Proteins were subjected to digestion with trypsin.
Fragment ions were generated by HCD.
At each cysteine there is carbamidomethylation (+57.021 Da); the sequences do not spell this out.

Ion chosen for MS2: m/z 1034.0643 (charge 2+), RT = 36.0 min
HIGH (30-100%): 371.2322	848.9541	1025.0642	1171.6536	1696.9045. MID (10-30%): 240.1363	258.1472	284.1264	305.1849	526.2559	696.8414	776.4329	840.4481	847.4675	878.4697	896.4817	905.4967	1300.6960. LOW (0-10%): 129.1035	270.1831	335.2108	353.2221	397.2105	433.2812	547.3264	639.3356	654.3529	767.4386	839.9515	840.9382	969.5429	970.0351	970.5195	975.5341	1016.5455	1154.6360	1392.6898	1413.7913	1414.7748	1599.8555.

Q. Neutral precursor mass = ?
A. 2066.114 Da, calculated as (m/z − 1.00728) × 2.

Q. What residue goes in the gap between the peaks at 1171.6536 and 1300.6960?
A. Observed difference: 129.0424. Matching residue: glutamate (E). Residue mass: 129.0426.

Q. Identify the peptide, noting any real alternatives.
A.
1) EKLPGELEPVQATQNKTGK | confident

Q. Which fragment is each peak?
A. 129.1035 is y_1-H2O; 240.1363 is b_2-H2O; 258.1472 is b_2; 284.1264 is PGE internal; 305.1849 is y_3; 353.2221 is b_3-H2O; 371.2322 is b_3; 397.2105 is LPGE internal; 433.2812 is y_4; 526.2559 is PGELE internal; 547.3264 is y_5; 654.3529 is b_6; 767.4386 is b_7; 776.4329 is y_7; 839.9515 is y_16-H2O++; 840.4481 is y_16-NH3++; 847.4675 is y_8; 848.9541 is y_16++; 878.4697 is b_8-H2O; 896.4817 is b_8; 905.4967 is y_17++; 969.5429 is y_18++; 975.5341 is y_9; 1025.0642 is p-H2O++; 1154.6360 is y_11-NH3; 1171.6536 is y_11; 1300.6960 is y_12; 1413.7913 is y_13; 1599.8555 is y_15; 1696.9045 is y_16